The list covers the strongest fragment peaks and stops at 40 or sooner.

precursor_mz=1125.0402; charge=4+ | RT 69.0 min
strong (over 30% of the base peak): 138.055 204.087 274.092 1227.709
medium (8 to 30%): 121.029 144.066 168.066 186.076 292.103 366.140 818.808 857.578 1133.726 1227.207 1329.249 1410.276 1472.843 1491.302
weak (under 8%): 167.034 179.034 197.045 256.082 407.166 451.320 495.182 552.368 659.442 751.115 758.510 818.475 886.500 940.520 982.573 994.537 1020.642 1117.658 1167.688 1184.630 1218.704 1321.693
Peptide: no reliable match
Measured neutral mass: 4496.132 Da

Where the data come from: Species sampled: Homo sapiens. Sample details: material: aortic valve leaflet; extract: guanidine HCl extract, glycopeptide enriched (HILIC-Z); multiplexed groups: control valve, noncalcified and calcified regions of diseased valve, pooled reference. Protein digestion was performed with trypsin. Fragment spectra were generated by HCD and measured on Orbitrap Ascend.